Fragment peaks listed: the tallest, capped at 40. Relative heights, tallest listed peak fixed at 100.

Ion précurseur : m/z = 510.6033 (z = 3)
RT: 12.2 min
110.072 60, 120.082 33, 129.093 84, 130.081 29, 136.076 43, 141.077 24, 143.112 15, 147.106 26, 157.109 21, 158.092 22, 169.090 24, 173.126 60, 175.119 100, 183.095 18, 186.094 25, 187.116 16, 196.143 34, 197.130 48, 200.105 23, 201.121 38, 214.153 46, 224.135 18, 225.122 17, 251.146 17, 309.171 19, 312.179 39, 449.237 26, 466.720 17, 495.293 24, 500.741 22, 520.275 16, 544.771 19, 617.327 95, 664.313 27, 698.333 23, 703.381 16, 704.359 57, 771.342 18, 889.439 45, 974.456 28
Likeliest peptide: QLSLAQGQSPAHHR
Posterior probability: 99%
Explained intensity: 49%
Bonds covered: 8 of 13
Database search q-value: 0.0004
From protein: Xylosyl- and glucuronyltransferase LARGE1 (Large1, Q9Z1M7)
Protein positions: 82-95
Species: Mus musculus
Stretches of unproven order: Q1-L4, A5-Q6, G7-Q8
Labelled peaks:
110.072 60 "Imm-H", 120.082 33 "n/a", 129.093 84 "n/a", 130.081 29 "n/a", 136.076 43 "n/a", 141.077 24 "n/a", 143.112 15 "n/a", 147.106 26 "n/a", 157.109 21 "y1-H2O", 158.092 22 "y1-NH3", 169.090 24 "n/a", 173.126 60 "n/a", 175.119 100 "y1", 183.095 18 "n/a", 186.094 25 "n/a", 187.116 16 "n/a", 196.143 34 "n/a", 197.130 48 "n/a", 200.105 23 "internal-AQ", 201.121 38 "n/a", 214.153 46 "a2", 224.135 18 "n/a", 225.122 17 "y3++", 251.146 17 "n/a", 309.171 19 "y5++", 312.179 39 "y2", 449.237 26 "y3", 466.720 17 "n/a", 495.293 24 "b5-H2O", 500.741 22 "y9-NH3++", 520.275 16 "y4", 544.771 19 "y10++", 617.327 95 "y5", 664.313 27 "n/a", 698.333 23 "n/a", 703.381 16 "n/a", 704.359 57 "y6", 771.342 18 "n/a", 889.439 45 "y8", 974.456 28 "n/a"

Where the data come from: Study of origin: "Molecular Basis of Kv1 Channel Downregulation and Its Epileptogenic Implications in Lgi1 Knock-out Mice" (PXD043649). Biological source: Mus musculus. Proteins were subjected to digestion with trypsin. The peptides were measured on Q Exactive.